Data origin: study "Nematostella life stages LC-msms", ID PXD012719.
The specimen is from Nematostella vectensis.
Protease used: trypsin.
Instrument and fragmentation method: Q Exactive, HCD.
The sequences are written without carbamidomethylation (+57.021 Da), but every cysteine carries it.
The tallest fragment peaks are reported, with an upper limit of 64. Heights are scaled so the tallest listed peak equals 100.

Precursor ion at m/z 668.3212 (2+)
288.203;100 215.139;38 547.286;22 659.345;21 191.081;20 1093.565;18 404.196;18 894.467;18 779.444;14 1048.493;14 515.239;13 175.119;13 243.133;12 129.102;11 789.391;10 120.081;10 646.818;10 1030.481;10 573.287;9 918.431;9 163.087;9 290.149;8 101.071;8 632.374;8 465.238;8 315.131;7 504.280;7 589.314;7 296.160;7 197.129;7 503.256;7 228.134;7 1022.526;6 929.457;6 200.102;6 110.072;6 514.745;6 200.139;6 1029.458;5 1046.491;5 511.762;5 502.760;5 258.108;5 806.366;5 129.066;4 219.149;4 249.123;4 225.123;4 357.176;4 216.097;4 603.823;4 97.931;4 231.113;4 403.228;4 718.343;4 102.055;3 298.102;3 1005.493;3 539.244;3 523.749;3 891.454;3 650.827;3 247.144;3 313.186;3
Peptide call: (carb)-FVQEAEGKPCK
Confidence in the match: likely, 80%
Observed mass: 1334.628 Da
Peak labels:
b1	191.081
y3	404.196
y9-NH3++	515.239
y1-H2O	129.102
y7	789.391
immonium F	120.081
y10++	573.287
y8	918.431
a1	163.087
b2	290.149
immonium Q	101.071
y5	589.314
y9-H2O++	514.745
y9-NH3	1029.458
y9	1046.491
internal AEG	258.108
internal VQE	357.176
immonium E	102.055
y9++	523.749